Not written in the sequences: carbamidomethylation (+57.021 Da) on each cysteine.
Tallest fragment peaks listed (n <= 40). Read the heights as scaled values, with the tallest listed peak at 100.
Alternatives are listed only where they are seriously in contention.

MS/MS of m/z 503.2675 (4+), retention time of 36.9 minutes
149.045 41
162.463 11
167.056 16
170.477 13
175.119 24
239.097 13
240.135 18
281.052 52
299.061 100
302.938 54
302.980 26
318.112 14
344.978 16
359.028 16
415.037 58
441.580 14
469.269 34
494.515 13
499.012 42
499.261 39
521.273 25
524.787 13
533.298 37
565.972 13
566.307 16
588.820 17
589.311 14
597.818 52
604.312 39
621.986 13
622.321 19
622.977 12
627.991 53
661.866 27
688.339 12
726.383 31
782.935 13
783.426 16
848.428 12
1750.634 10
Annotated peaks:
175.119  y1 +R
469.269  y8^2+
533.298  y9^2+ +Q
597.818  y10^2+ +E
661.866  y11^2+ +K
441.580  y11^3+
726.383  y12^2+ +E
782.935  y13^2+ +L
565.972  y14^3+ +M
604.312  y15^3+ +D
627.991  y16^3+ +A
688.339  b6
524.787  y9-NH3^2+
588.820  y10-H2O^2+
589.311  y10-NH3^2+
499.012  precursor-NH3^4+
318.112  int ADM
499.261  precursor-NH3^4+ isotope
566.307  y14^3+ isotope
Proposed peptides:
1. KADMLEKEQVGHIRAER: 0.99
PTMs: none
Elemental formula: C84H144N28O27S
Error: -3.4 ppm
Matched intensity: 48%
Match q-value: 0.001
Protein match: Serine/threonine-protein kinase 38 (STK38, Q15208)
Position in protein: 122-138
Protein's organism: Homo sapiens
Observed mass: 2009.041 Da
Order not fixed by the main ion series: V10-E16

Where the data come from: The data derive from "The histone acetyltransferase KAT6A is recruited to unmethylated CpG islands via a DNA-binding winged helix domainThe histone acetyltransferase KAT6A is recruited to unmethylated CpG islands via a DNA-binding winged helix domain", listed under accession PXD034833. Species sampled: Homo sapiens. Conditions of this sample: strain: HEK293; material: cells; extract: FLAG immunoprecipitation. Enzyme used for proteolysis: trypsin. Acquired on Q Exactive HF with HCD.